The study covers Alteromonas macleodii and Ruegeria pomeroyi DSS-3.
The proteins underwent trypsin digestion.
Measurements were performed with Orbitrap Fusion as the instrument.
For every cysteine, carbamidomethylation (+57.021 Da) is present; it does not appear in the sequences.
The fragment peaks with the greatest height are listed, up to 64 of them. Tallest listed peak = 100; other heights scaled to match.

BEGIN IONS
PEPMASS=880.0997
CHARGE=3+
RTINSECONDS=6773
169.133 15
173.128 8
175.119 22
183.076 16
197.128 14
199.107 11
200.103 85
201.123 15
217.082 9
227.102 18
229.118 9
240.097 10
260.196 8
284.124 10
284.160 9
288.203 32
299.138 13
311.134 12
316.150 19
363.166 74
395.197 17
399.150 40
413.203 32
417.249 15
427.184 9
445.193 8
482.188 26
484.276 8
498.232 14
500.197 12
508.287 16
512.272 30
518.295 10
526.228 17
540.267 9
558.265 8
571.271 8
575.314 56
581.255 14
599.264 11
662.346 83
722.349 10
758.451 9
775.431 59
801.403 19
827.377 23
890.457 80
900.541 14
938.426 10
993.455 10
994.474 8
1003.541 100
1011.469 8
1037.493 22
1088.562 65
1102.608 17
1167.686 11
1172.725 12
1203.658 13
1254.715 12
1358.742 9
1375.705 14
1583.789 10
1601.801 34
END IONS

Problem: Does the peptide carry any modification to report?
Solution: None to report.

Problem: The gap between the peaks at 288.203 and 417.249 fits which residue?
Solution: The peaks are 129.046 apart, matching glutamate (E) with residue mass 129.043.

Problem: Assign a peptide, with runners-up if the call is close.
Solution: AQYYPVSEVPEGDTVLDISGTELR, 0.99

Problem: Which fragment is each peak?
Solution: 169.133 = internal PV-CO, 173.128 = internal TV-CO, 175.119 = y1, 183.076 = b2-NH3, 197.128 = internal PV, 199.107 = internal PE-CO, 200.103 = b2, 201.123 = internal TV, 217.082 = internal SE, 227.102 = internal PE, 229.118 = internal EV, 284.124 = internal PEG, 284.160 = internal PVS, 288.203 = y2, 316.150 = internal VSE, 363.166 = b3, 399.150 = internal PEGD, 413.203 = internal PVSE, 417.249 = y3, 498.232 = a4, 500.197 = internal PEGDT, 512.272 = internal PVSEV, 518.295 = y4, 526.228 = b4, 575.314 = y5, 599.264 = internal PEGDTV, 662.346 = y6, 722.349 = b6, 775.431 = y7, 801.403 = y15²⁺, 890.457 = y8, 938.426 = b8, 1003.541 = y9, 1037.493 = b9, 1102.608 = y10, 1203.658 = y11, 1375.705 = y13, 1583.789 = y15-H2O, 1601.801 = y15